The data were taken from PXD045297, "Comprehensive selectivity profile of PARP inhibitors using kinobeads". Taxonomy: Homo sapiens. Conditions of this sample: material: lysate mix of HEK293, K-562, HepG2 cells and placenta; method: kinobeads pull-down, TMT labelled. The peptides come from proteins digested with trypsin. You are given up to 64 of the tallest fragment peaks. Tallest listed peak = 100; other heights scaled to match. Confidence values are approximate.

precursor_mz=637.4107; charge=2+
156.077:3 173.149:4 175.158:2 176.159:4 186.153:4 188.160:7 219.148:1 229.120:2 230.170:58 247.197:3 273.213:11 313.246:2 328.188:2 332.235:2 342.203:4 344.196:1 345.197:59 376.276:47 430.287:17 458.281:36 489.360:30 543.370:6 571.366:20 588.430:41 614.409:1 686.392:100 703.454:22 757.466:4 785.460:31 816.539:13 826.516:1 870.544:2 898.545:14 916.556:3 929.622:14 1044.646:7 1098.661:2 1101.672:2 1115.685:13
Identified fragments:
| m/z | ion |
|---|---|
| 376.276 | y1 +K[TMT6plex] |
| 489.360 | y2 +L |
| 588.430 | y3 +V |
| 703.454 | y4 +D |
| 816.539 | y5 +L |
| 929.622 | y6 +L |
| 345.197 | b1 +[TMT6plex]-D |
| 458.281 | b2 +L |
| 571.366 | b3 +L |
| 686.392 | b4 +D |
| 785.460 | b5 +V |
| 898.545 | b6 +L |
| 430.287 | a2 |
| 543.370 | a3 |
| 757.466 | a5 |
| 870.544 | a6 |
| 229.120 | internal LD |
| 328.188 | internal LDV |
| 342.203 | internal LLD |
| 230.170 | whole tag |
Possible identities:
- [TMT6plex]-DLLDVLK[TMT6plex] (confidence 99%)
Modifications: a TMT 6/10/11-plex tag on the N-terminus and a TMT 6/10/11-plex tag on K7; Calculated monoisotopic mass: 1272.8059 Da; Explained intensity: 88%; Cleavages seen: 6 of 6; Protein match: Mitogen-activated protein kinase kinase kinase 4 (MAP3K4, Q9Y6R4); Neutral mass: 1272.807 Da